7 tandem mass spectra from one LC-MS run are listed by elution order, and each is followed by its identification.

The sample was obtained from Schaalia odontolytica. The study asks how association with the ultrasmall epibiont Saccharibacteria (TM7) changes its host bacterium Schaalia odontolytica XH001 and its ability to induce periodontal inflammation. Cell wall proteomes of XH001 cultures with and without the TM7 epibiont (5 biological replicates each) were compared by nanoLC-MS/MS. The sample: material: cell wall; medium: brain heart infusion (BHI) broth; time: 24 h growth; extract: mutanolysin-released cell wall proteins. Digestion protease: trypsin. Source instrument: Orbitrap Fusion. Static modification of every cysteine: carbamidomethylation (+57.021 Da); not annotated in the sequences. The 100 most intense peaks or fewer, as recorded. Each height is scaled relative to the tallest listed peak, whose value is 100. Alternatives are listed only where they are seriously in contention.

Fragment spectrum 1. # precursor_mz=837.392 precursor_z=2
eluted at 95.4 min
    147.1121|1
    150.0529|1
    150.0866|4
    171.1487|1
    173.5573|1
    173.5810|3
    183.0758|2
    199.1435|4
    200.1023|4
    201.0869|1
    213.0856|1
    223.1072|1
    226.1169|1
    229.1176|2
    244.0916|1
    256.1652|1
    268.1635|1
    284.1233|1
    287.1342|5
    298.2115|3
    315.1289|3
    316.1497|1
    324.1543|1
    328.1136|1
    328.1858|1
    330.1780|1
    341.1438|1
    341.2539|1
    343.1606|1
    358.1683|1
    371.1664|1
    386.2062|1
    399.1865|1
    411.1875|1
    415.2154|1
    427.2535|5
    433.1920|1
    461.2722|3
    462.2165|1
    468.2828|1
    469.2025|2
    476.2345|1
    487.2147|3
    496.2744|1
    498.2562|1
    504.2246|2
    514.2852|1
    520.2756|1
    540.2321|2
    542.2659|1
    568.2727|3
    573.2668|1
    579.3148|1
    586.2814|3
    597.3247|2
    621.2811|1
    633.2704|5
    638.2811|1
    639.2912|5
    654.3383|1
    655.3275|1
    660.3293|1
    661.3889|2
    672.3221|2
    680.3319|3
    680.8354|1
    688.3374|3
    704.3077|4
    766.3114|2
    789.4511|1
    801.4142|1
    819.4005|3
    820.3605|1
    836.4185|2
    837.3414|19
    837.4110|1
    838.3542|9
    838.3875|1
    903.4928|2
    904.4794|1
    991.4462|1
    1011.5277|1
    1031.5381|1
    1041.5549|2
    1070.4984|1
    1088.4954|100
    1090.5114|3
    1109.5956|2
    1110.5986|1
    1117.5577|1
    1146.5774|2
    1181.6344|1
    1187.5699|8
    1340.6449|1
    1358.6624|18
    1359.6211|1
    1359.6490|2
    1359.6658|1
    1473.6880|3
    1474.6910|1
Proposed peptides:
#1 AQDPDDQNQTVNTVK at M+1	near certain, 99%
Modifications: none
Calculated monoisotopic mass: 1671.7700 Da
Labelled peaks: y1 at 147.1121, y4 at 461.2722, y6 at 661.3889, y7 at 789.4511, y8 at 903.4928, y9 at 1031.5381, y10 at 1146.5774, y12 at 1358.6624, y13 at 1473.6880, b2 at 200.1023, b3 at 315.1289, y12-18 at 1340.6449, b2-17 at 183.0758, a3 at 287.1342, y12 isotope at 1359.6658, y13 isotope at 1474.6910

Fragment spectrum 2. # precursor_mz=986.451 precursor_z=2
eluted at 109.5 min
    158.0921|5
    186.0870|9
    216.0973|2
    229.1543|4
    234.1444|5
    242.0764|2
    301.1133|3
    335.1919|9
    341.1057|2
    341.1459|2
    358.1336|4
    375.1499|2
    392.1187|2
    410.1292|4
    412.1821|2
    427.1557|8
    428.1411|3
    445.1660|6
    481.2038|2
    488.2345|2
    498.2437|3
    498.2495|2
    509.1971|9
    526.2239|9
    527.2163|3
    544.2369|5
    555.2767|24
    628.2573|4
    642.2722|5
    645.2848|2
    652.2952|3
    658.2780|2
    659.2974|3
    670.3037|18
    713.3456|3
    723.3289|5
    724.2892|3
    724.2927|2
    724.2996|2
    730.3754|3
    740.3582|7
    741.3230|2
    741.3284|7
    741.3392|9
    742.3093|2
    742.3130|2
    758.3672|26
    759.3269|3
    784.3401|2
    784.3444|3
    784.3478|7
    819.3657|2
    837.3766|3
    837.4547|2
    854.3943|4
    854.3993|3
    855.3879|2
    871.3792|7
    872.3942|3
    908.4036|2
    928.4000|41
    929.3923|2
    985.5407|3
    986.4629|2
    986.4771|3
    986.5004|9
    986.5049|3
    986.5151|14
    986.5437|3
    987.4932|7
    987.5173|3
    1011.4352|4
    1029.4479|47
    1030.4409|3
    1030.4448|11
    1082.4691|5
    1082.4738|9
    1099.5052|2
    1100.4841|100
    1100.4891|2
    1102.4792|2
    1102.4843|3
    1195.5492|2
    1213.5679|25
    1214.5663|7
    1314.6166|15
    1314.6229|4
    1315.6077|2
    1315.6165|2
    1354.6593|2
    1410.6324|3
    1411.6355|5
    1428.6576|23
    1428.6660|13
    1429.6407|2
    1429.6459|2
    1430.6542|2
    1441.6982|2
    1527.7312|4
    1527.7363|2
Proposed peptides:
#1 NADGSVNTIATGSNN[Deamidated]GYTSK	near certain, 98%
Modifications: deamidation on N15
Calculated monoisotopic mass: 1970.8817 Da
Protein match: Gram-positive cocci surface proteins LPxTG domain-containing protein (APY09_05295, A0A0V8RS71)
Labelled peaks: y2 at 234.1444, y3 at 335.1919, y5 at 555.2767, y6 at 670.3037, y7 at 784.3478, y8 at 871.3792, y9 at 928.4000, y10 at 1029.4479, y11 at 1100.4841, y12 at 1213.5679, y13 at 1314.6166, y14 at 1428.6576, y15 at 1527.7312, b2 at 186.0870, b3 at 301.1133, b4 at 358.1336, b5 at 445.1660, b6 at 544.2369, b7 at 658.2780, b8 at 759.3269, y6-18 at 652.2952, y10-18 at 1011.4352, y11-18 at 1082.4738, y12-18 at 1195.5492, y14-17 at 1411.6355, b4-17 at 341.1057, b5-18 at 427.1557, b5-17 at 428.1411, b6-18 at 526.2239, b9-18 at 854.3993, a2 at 158.0921, internal-NT at 216.0973, y10 isotope at 1030.4448, y12 isotope at 1214.5663, y13 isotope at 1315.6165

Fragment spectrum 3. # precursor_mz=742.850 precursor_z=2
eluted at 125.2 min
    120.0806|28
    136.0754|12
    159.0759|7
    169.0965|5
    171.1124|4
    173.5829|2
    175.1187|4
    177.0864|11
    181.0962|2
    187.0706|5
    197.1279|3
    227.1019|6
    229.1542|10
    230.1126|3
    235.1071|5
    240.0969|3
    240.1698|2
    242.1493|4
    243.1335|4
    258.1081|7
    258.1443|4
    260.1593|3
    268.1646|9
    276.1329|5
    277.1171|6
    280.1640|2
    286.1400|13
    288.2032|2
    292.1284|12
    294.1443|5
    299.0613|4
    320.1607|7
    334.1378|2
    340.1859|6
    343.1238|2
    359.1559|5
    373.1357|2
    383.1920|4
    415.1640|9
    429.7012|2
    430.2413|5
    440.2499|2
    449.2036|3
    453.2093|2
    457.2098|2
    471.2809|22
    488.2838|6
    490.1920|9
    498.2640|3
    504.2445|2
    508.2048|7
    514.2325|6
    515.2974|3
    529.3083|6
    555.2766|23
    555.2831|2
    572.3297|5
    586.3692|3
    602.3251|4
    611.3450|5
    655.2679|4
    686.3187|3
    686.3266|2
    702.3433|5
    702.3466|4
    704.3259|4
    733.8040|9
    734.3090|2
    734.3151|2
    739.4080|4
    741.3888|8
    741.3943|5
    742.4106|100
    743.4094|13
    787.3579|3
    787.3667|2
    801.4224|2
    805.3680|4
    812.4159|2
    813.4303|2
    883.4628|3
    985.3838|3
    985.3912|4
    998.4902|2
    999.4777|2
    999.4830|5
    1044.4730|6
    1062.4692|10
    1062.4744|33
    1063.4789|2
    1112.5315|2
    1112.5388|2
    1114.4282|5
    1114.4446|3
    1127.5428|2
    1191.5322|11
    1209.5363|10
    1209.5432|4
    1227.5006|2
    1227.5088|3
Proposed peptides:
#1 FSDGTPVTAADFVAS	near certain, 99%
Modifications: none
Calculated monoisotopic mass: 1483.6831 Da
Labelled peaks: y2 at 177.0864, b2 at 235.1071, b5 at 508.2048, b7 at 704.3259, b8 at 805.3680, b11 at 1062.4744, b12 at 1209.5432, y2-18 at 159.0759, y3-18 at 258.1443, b5-18 at 490.1920, b7-18 at 686.3187, b8-18 at 787.3579, b11-18 at 1044.4730, b12-18 at 1191.5322, internal-AAD at 258.1081, internal-ADF at 334.1378, internal-TAAD at 359.1559, internal-PVTAA at 440.2499, internal-PVTAAD at 555.2766, imm F at 120.0806, b11 isotope at 1063.4789

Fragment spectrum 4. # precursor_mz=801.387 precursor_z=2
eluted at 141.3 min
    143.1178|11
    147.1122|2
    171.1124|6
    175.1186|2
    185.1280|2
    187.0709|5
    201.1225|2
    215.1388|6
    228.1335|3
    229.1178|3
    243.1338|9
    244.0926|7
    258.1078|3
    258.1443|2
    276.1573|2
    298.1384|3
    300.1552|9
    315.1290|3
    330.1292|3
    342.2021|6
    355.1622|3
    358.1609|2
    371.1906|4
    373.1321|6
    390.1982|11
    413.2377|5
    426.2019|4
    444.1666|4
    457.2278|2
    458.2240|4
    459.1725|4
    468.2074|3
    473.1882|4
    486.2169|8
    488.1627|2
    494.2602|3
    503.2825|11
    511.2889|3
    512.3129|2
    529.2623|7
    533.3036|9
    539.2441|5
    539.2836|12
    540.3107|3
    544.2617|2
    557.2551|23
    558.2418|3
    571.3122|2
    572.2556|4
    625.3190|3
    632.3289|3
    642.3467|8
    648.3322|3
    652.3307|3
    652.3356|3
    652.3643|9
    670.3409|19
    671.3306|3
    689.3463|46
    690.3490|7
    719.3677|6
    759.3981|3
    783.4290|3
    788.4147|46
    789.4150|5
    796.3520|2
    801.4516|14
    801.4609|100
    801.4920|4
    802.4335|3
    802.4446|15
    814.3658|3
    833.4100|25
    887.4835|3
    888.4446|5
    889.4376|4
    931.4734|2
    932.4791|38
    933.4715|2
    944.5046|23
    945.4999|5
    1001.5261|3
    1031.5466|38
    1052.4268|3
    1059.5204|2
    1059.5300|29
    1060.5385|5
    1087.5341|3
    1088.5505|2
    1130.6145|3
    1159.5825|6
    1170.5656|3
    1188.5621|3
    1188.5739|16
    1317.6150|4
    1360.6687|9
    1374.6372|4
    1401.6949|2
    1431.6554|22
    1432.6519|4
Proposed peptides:
#1 AVGGEEDGVVGEINEK	near certain, 99%
Modifications: none
Calculated monoisotopic mass: 1600.7580 Da
Labelled peaks: y1 at 147.1122, y2 at 276.1573, y3 at 390.1982, y4 at 503.2825, y5 at 632.3289, y6 at 689.3463, y7 at 788.4147, y8 at 887.4835, y9 at 944.5046, y10 at 1059.5300, y11 at 1188.5739, y12 at 1317.6150, y13 at 1374.6372, y14 at 1431.6554, b2 at 171.1124, b3 at 228.1335, y2-18 at 258.1443, y6-18 at 671.3306, y11-18 at 1170.5656, b9-18 at 796.3520, a2 at 143.1178, internal-GGE at 244.0926, internal-GEI at 300.1552, internal-DGVV at 371.1906, internal-GGEE at 373.1321, internal-EINE at 486.2169, y6 isotope at 690.3490, y7 isotope at 789.4150, y9 isotope at 945.4999, y10 isotope at 1060.5385, y14 isotope at 1432.6519

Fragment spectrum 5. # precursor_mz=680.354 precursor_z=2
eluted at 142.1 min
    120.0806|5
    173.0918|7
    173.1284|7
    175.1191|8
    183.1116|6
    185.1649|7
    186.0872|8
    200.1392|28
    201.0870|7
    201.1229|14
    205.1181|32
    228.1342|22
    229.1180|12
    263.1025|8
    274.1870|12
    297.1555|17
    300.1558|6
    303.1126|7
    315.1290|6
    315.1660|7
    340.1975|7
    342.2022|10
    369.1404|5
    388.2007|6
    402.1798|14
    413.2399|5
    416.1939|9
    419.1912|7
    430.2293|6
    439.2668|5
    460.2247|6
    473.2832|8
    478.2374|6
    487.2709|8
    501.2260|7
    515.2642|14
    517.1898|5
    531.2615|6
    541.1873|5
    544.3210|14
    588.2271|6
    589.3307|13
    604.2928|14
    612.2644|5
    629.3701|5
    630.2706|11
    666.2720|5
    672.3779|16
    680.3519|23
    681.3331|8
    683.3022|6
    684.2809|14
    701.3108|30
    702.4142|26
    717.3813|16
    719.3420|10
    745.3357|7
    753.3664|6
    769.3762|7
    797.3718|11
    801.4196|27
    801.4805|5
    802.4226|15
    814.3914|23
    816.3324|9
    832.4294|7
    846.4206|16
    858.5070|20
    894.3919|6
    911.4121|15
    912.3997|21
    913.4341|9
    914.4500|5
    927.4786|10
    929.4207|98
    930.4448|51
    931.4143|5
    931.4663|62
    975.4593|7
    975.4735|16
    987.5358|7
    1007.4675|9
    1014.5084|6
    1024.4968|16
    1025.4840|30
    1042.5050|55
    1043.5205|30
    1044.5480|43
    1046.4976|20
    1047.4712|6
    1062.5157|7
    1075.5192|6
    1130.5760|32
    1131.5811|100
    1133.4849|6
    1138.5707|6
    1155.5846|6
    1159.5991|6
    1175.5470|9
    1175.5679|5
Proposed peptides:
#1 NLSIEEQAAQVR at M+2	very likely, 85%
Modifications: none
Calculated monoisotopic mass: 1356.6997 Da
Protein match: Inosine-5'-monophosphate dehydrogenase (guaB, A0A2I1I1G2)
Labelled peaks: y1 at 175.1191, y2 at 274.1870, y4 at 473.2832, y5 at 544.3210, y6 at 672.3779, y7 at 801.4196, y10 at 1130.5760, b2 at 228.1342, b3 at 315.1660, b7 at 814.3914, y8-17 at 913.4341, b3-18 at 297.1555, b7-17 at 797.3718, a2 at 200.1392, y7 isotope at 802.4226, y10 isotope at 1131.5811

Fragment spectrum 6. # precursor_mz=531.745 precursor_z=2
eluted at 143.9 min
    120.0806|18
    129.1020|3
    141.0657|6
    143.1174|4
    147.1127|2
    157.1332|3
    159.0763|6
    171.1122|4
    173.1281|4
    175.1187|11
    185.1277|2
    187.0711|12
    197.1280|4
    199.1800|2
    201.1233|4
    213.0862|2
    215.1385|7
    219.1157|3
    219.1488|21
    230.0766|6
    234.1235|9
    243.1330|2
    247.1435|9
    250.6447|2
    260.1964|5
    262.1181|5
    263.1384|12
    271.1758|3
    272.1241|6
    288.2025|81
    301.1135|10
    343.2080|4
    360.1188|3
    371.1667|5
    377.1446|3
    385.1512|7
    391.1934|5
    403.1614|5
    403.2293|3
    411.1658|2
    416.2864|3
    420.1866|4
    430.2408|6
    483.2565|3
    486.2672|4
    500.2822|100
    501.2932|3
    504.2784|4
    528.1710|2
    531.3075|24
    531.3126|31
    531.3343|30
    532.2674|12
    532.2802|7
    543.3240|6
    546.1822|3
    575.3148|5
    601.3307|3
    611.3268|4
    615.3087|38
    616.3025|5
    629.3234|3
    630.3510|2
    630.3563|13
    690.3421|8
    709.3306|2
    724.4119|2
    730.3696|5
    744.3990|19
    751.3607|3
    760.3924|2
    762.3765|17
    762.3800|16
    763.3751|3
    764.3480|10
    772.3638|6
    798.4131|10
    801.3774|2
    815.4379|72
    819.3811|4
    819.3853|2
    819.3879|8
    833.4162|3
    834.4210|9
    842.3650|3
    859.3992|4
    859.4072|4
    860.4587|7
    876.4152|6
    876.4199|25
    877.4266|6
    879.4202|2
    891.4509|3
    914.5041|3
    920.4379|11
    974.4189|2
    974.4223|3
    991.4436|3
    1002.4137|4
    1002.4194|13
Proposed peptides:
#1 ADNFDPDLR	near certain, 99%
Modifications: none
Calculated monoisotopic mass: 1061.4778 Da
Protein match: Glucose-6-phosphate isomerase (pgi, A0A857A934)
Labelled peaks: y1 at 175.1187, y2 at 288.2025, y3 at 403.2293, y4 at 500.2822, y4^2+ at 250.6447, y5 at 615.3087, y6 at 762.3765, y7 at 876.4199, y8 at 991.4436, b2 at 187.0711, b3 at 301.1135, y2-17 at 271.1758, y4-17 at 483.2565, y7-17 at 859.3992, y8-17 at 974.4223, b5-17 at 546.1822, a2 at 159.0763, internal-DP at 213.0862, internal-DN at 230.0766, internal-NF-28 at 234.1235, internal-NF at 262.1181, internal-DNF at 377.1446, imm F at 120.0806, y6 isotope at 763.3751, y7 isotope at 877.4266

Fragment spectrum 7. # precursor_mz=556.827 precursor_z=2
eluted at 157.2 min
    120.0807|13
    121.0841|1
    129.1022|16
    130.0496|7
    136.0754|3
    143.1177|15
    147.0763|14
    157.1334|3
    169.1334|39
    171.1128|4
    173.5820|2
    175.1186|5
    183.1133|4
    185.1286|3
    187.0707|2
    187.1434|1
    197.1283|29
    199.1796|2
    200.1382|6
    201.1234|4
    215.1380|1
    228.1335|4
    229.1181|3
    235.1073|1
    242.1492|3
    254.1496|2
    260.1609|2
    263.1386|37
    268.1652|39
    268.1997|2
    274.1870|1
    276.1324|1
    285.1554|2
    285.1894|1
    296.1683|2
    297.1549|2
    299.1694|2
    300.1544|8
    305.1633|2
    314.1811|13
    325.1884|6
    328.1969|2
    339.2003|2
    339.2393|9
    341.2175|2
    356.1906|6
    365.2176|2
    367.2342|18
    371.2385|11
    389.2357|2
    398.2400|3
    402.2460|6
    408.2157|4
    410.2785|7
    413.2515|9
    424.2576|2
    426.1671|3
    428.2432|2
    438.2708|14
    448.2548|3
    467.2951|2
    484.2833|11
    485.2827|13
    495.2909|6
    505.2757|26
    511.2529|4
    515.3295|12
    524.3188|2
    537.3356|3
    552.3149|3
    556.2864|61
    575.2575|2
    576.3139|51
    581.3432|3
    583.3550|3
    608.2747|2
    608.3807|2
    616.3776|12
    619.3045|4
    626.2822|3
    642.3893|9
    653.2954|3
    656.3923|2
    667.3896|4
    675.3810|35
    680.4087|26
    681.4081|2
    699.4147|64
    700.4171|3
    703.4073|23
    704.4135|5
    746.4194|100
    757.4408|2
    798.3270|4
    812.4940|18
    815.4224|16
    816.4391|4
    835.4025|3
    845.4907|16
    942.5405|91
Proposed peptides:
#1 GIPVAVAGGKPF	near certain, 99%
Modifications: none
Calculated monoisotopic mass: 1111.6390 Da
Labelled peaks: y2 at 263.1386, y4 at 448.2548, y5 at 505.2757, y6 at 576.3139, y7 at 675.3810, y8 at 746.4194, y9 at 845.4907, y10 at 942.5405, b2 at 171.1128, b3 at 268.1652, b4 at 367.2342, b5 at 438.2708, b6 at 537.3356, b7 at 608.3807, a2 at 143.1177, a4 at 339.2393, a5 at 410.2785, internal-PV-28 at 169.1334, internal-PV at 197.1283, internal-VAG at 228.1335, internal-AVA at 242.1492, internal-VAGG at 285.1554, internal-AVAG at 299.1694, internal-AGGK at 314.1811, internal-VAVA at 341.2175, internal-PVAVAG at 495.2909, imm F at 120.0807, imm F isotope at 121.0841